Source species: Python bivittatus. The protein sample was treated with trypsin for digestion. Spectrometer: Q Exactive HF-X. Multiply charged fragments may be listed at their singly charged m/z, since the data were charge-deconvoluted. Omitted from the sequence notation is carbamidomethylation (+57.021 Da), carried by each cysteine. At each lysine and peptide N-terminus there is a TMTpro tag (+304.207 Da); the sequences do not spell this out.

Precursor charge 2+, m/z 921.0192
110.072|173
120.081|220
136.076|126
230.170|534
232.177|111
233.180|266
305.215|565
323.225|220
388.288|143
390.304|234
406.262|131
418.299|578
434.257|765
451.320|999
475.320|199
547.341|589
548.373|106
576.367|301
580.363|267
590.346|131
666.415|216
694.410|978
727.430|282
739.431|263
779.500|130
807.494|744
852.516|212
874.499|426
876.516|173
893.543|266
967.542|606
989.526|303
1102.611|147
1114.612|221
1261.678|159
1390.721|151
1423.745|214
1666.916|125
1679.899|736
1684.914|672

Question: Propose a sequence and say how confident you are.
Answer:
  LGTYIDFFEK [99%]

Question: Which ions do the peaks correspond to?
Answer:
  451.320 y1
  580.363 y2
  727.430 y3
  874.499 y4
  989.526 y5
  1102.611 y6
  1423.745 y9
  418.299 b1
  475.320 b2
  576.367 b3
  739.431 b4
  852.516 b5
  967.542 b6
  1114.612 b7
  1261.678 b8
  1390.721 b9
  390.304 a1
  548.373 a3
  120.081 imm F
  136.076 imm Y
  305.215 intact tag

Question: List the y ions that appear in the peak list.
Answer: y1, y2, y3, y4, y5, y6 and y9.

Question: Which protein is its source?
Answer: Sacsin-like isoform X2 (LOC112542625, A0A9F5J2W4), residues 3507 to 3516.

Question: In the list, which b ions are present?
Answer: b1, b2, b3, b4, b5, b6, b7, b8 and b9.

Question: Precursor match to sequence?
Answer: m/z (calc) = 921.0207; error = -1.6 ppm.